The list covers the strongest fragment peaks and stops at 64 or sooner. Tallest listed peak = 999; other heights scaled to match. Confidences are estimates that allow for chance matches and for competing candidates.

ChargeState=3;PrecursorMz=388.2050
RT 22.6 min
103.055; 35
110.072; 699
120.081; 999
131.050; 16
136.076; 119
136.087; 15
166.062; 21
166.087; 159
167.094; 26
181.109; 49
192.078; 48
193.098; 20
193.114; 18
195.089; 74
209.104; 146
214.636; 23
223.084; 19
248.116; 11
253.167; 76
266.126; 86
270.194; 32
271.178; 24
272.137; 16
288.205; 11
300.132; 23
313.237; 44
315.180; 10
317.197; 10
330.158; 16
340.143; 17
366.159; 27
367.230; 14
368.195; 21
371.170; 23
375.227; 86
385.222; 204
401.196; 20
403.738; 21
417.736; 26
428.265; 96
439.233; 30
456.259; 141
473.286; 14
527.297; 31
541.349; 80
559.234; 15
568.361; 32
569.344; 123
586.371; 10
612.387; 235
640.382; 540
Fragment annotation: [(166.09, "y1+"), (270.19, "b2+"), (385.22, "b3+"), (193.11, "b3++"), (456.26, "b4+"), (569.34, "b5+"), (640.38, "b6+"), (417.74, "b8++"), (253.17, "b2-NH3+"), (368.20, "b3-NH3+"), (439.23, "b4-NH3+"), (428.27, "a4+"), (541.35, "a5+"), (612.39, "a6+"), (167.09, "internal-HG-CO"), (181.11, "internal-AH-CO"), (195.09, "internal-HG"), (209.10, "internal-AH"), (266.13, "internal-AHG"), (272.14, "internal-RD"), (110.07, "Imm-H"), (120.08, "Imm-F"), (136.08, "Imm-Y")]
Best candidate: IRDAIAHGYF
How sure: secure
Modified residues: none
Chemical formula: C54H79N15O14
Mass error: +0.1 ppm
Bond coverage: 7 of 9
Precursor neutral mass: 1161.593 Da
Stretches of unproven order: I1-R2, H7-G8

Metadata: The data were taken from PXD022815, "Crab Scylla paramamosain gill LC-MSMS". Origin (species): Scylla paramamosain. Proteolysis was carried out with trypsin. Mass spectrometer Orbitrap Fusion Lumos, fragmentation HCD.